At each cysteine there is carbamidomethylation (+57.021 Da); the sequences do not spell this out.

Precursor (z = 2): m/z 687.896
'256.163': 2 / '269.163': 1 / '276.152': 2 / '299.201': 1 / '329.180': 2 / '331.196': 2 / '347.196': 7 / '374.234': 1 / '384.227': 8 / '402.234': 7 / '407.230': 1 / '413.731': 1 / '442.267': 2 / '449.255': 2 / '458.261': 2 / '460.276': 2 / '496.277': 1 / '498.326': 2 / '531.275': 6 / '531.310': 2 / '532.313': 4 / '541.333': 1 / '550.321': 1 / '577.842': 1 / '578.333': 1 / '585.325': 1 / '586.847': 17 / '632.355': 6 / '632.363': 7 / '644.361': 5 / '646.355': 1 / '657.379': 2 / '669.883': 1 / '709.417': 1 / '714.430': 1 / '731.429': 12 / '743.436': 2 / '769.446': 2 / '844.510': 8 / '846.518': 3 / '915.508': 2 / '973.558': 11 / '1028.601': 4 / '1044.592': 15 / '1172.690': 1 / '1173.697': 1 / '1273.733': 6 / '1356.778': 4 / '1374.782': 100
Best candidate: TTKAELVTAIAEK, probability 99%
Intensity explained: 87%; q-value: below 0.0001; Protein: DNA-binding protein HU (hup, B8GX11); Location: 2-14; Taxon: Caulobacter vibrioides
Assigned peaks: {"256.163": "internal AIA", "276.152": "y2", "329.180": "y3-H2O", "331.196": "b3", "347.196": "y3", "384.227": "b4-H2O", "402.234": "b4", "413.731": "b8-H2O^2", "442.267": "y4-H2O", "449.255": "b9-H2O^2", "458.261": "b9^2", "460.276": "y4", "531.275": "b5", "531.310": "y5", "550.321": "b11^2", "577.842": "y11-H2O^2", "578.333": "y11-NH3^2", "586.847": "y11^2", "632.363": "y6", "644.361": "b6", "731.429": "y7", "743.436": "b7", "844.510": "y8", "915.508": "b9", "973.558": "y9", "1028.601": "b10", "1044.592": "y10", "1172.690": "y11", "1173.697": "y11 iso1", "1273.733": "y12", "1374.782": "prec"}

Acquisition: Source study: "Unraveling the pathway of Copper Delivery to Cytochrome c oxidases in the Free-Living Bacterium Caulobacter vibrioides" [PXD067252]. The origin of the sample is Caulobacter vibrioides NA1000. Sample conditions: strain: NA1000; material: whole cells. The proteins had been digested by trypsin. These spectra were measured on timsTOF Pro.